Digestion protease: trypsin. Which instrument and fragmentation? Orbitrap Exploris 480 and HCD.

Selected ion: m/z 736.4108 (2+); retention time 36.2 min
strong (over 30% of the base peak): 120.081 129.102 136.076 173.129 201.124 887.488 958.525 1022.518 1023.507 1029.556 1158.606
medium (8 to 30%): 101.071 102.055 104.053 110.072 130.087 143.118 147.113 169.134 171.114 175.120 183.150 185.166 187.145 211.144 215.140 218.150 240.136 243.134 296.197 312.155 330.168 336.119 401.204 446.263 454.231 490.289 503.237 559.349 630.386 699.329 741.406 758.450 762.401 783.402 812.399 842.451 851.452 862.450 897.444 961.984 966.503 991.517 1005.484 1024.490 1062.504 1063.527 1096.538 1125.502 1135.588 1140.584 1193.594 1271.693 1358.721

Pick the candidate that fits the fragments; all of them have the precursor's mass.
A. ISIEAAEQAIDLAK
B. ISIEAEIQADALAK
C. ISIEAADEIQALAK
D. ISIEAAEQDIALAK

ISIEAAEQAIDLAK, listed as A. Matched ions (b and y): 13 for A, 8 for B, 9 for C and 11 for D.

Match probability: 99%
Annotation:
147.113  y1
218.150  y2
446.263  y4
559.349  y5
630.386  y6
758.450  y7
887.488  y8
958.525  y9
1029.556  y10
1158.606  y11
1271.693  y12
1358.721  y13
201.124  b2
129.102  y1-H2O
130.087  y1-NH3
1140.584  y11-H2O
296.197  b3-H2O
173.129  a2
312.155  internal-SIE-H2O
330.168  internal-SIE
401.204  internal-SIEA
101.071  immonium Q
102.055  immonium E